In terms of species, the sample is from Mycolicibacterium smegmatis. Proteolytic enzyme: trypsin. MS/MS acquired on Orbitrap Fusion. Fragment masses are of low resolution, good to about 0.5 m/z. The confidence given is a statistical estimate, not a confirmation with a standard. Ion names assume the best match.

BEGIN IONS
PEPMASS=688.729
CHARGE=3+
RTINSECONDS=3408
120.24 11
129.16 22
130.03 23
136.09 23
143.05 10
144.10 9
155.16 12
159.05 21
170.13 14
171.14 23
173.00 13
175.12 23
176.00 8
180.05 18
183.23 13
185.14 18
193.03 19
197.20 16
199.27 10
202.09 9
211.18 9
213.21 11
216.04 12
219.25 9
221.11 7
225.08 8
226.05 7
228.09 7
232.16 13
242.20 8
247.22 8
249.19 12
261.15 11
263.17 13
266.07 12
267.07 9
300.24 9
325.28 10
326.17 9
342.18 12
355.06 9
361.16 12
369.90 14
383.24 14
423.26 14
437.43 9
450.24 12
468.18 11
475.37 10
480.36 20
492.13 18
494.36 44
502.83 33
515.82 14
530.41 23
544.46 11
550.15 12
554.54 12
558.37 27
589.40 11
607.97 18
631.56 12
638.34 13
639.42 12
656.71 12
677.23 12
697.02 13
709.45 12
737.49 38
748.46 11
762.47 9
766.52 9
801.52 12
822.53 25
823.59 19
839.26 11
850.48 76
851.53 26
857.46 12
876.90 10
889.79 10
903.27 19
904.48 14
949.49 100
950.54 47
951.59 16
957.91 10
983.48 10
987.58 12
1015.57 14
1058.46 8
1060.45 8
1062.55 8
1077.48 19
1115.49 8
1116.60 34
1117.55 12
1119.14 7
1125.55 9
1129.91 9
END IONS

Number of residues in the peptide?
It has 18 residues.

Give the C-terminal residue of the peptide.
Arginine [R].

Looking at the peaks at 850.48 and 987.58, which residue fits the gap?
The gap comes to 137.10. The residue that fits is histidine (H), residue mass 137.06.

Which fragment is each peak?
- imm. Y, 136.09
- y1, 175.12
- a2, 242.20
- b5++, 263.17
- b9++, 494.36
- b10++, 558.37
- y10++, 607.97
- b6, 638.34
- a7, 709.45
- b7, 737.49
- b8, 850.48
- b8 M+1, 851.53
- y8, 949.49
- y8 M+1, 950.54
- b9, 987.58
- y9, 1077.48

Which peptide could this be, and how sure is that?
* RLGTPLVIHQPSYSLLNR (prob. 0.99)

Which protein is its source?
Oxidoreductase, aldo/keto reductase family (MSMEI_6564, I7FNY1), residues 198 to 215.

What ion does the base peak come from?
m/z 949.49: y8, the last 8 residues (PSYSLLNR), charge 1+.